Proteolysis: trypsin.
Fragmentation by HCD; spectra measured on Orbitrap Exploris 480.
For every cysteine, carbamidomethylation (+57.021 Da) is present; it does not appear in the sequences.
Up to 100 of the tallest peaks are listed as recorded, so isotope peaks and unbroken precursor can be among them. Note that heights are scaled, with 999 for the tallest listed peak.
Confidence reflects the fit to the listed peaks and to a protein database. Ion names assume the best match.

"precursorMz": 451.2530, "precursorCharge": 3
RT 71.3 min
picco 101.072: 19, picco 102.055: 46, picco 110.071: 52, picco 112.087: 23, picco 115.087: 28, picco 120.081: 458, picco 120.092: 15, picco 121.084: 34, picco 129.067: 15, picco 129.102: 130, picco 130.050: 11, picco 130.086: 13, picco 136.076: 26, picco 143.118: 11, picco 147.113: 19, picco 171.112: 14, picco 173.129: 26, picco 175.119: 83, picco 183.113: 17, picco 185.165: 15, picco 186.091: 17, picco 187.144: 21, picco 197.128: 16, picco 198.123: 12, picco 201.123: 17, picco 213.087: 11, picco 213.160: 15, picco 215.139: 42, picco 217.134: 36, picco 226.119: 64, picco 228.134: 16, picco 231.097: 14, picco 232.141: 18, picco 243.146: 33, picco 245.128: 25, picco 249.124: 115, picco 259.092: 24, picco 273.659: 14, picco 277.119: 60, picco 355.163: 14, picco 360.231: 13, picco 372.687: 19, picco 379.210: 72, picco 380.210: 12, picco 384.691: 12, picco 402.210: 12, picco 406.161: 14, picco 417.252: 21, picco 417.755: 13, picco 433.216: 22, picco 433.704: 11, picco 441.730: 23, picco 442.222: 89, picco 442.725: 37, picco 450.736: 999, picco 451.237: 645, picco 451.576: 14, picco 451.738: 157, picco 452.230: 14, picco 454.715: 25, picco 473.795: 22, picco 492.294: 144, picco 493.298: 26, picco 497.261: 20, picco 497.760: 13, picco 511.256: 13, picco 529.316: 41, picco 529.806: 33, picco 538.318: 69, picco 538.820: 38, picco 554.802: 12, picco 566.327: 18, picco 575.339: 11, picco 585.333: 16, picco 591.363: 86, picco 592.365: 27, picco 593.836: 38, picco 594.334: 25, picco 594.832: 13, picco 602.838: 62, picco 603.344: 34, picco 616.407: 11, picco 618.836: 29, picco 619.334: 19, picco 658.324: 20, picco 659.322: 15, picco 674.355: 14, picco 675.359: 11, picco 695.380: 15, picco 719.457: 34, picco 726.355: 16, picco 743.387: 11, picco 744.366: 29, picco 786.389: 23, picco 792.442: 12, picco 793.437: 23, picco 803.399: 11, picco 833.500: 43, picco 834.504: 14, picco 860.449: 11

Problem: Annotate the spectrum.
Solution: 175.119 (y1), 232.141 (y2), 379.210 (y3), 492.294 (y4), 591.363 (y5), 719.457 (y6), 360.231 (y6(2+)), 833.500 (y7), 417.252 (y7(2+)), 473.795 (y8(2+)), 538.318 (y9(2+)), 602.838 (y10(2+)), 277.119 (b2), 406.161 (b3), 860.449 (b7), 529.316 (y9-H2O(2+)), 529.806 (y9-NH3(2+)), 593.836 (y10-H2O(2+)), 249.124 (a2), 185.165 (int VL-CO), 213.160 (int VL), 228.134 (int IN), 231.097 (int EE-CO), 243.146 (int NK), 259.092 (int EE), 102.055 (imm(E)), 112.087 (imm(R-NH3)), 120.081 (imm(F)), 121.084 (imm(F) isotope), 380.210 (y3 isotope), 417.755 (y7(2+) isotope), 493.298 (y4 isotope), 538.820 (y9(2+) isotope), 592.365 (y5 isotope), 594.334 (y10-H2O(2+) isotope), 594.832 (y10-H2O(2+) 2nd isotope), 603.344 (y10(2+) isotope), 834.504 (y7 isotope)

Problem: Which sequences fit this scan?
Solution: FEEINKVLFGR
Estimated confidence: 0.99

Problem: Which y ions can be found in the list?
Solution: y1, y2, y3, y4, y5, y6, y7, y8, y9 and y10.

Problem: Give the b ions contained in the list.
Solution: b2, b3 and b7.

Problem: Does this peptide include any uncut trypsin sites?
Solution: Missed after K6; count 1.